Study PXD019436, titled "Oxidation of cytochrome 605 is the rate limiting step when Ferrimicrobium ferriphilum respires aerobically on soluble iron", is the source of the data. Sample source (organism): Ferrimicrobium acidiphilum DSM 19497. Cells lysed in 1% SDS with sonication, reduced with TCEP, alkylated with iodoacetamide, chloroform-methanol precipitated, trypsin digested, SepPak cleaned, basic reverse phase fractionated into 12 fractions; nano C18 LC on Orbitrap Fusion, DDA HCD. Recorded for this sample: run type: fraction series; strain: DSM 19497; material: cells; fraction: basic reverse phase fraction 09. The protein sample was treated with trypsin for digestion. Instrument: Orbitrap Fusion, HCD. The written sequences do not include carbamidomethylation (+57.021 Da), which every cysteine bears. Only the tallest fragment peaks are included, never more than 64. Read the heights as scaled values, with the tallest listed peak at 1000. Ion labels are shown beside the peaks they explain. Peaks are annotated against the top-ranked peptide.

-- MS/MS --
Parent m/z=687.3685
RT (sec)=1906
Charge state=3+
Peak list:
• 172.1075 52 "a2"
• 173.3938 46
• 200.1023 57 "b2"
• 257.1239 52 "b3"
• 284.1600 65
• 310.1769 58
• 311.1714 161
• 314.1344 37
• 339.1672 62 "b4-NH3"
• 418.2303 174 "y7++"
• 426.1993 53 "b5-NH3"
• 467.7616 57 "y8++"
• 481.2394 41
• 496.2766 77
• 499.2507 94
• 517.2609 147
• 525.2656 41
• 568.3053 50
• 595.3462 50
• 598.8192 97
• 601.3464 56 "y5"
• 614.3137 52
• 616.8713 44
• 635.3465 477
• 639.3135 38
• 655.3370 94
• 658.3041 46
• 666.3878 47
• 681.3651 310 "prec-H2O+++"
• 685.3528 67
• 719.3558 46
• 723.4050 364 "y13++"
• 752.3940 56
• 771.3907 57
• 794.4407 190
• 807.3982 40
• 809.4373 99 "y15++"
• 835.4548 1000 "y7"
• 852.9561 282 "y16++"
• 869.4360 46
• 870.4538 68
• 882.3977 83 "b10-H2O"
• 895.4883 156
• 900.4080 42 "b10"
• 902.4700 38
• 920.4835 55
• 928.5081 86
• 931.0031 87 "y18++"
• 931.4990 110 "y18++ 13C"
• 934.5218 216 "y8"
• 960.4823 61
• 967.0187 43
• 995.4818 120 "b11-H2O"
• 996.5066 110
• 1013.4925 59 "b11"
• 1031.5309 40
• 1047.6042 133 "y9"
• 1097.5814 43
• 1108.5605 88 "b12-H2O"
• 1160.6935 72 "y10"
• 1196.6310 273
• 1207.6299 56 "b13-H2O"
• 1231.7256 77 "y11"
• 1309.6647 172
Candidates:
  QAGVSGDDVALLVPHQANLR 99%
Modified residues: none
Elemental formula: C88H146N28O29
Precursor error: +1.3 ppm
Matched intensity: 52%
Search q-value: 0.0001
Source protein: Beta-ketoacyl-[acyl-carrier-protein] synthase III (fabH, A0A0D8FRN1)
Location: 217-236
Taxon: Ferrimicrobium acidiphilum
Order not shown by the fragments: Q1-A2, G6-D7, D8-V9, P14-H15, Q16-R20